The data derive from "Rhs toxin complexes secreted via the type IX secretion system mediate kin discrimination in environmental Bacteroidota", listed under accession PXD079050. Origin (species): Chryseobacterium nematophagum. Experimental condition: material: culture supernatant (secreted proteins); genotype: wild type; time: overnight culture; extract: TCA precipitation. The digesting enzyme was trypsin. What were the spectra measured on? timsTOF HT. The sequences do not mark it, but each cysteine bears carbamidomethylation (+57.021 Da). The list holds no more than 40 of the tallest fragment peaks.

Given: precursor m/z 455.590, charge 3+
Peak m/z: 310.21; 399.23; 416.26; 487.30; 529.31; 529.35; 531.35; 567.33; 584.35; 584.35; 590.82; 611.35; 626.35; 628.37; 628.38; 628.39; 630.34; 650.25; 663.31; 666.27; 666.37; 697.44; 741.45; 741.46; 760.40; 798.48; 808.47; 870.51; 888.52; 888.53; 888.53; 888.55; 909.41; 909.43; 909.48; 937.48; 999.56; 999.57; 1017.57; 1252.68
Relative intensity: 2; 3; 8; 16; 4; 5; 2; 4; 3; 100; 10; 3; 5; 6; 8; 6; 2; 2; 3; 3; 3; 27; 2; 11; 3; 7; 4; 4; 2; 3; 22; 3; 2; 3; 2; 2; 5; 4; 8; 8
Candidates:
1. LAYEFIVREPK 99%
Mods: none
Theoretical neutral mass: 1363.7500 Da
Explained intensity: 18%
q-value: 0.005
From protein: T9SS C-terminal target domain-containing protein (D1632_13320, A0A3M7L755)
Location: 164-174
Protein's organism: Chryseobacterium nematophagum
Annotation: y4 = 529.31, y5 = 628.38, y6 = 741.46, y7 = 888.53, y8 = 1017.57, y9^2+ = 590.82, y10^2+ = 626.35, y5-NH3 = 611.35, y8-H2O = 999.56
Likely interfering peptide: LTLPAAGLR, charge 2, m/z 456.28; its peaks: y4 = 416.26, y5 = 487.30, y6 = 584.35, y7 = 697.44, y8 = 798.48